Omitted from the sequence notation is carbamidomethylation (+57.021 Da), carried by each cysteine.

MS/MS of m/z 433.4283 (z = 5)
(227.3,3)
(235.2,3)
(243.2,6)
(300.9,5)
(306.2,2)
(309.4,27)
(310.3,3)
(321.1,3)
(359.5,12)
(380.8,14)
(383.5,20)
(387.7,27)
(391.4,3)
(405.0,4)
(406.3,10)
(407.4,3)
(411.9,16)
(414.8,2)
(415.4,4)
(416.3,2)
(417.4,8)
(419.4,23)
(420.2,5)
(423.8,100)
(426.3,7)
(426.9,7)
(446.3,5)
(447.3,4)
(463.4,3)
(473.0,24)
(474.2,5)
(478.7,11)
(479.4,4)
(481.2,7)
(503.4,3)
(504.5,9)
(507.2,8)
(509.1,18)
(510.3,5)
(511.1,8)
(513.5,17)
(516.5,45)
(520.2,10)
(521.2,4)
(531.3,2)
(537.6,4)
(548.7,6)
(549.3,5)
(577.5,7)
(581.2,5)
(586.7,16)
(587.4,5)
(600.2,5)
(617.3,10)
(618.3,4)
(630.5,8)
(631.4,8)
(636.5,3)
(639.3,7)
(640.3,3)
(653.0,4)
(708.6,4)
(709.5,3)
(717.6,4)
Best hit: IEDDLKHPEKLDIPNMQK (high)
Modified residues: none | Chemical formula: C94H155N25O31S | Error: +0.4 ppm | Share of listed intensity explained: 28% | Residues the ladder does not order: I1-E2, L5-D12, M16-K18
Fragment annotation: 406.3 y3, 520.2 y4, 617.3 y5, 309.4 y5^2, 243.2 b2, 473.0 b4, 478.7 b12^3, 516.5 b13^3, 586.7 b15^3, 407.4 y3+i, 474.2 b4+i, 521.2 y4+i, 618.3 y5+i

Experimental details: The sample was taken from Magallana gigas. The sample: material: gill mitochondria; extract: phosphoprotein-enriched mitochondrial proteins. The digest was prepared with trypsin. Fragment m/z values are accurate only to about 0.5.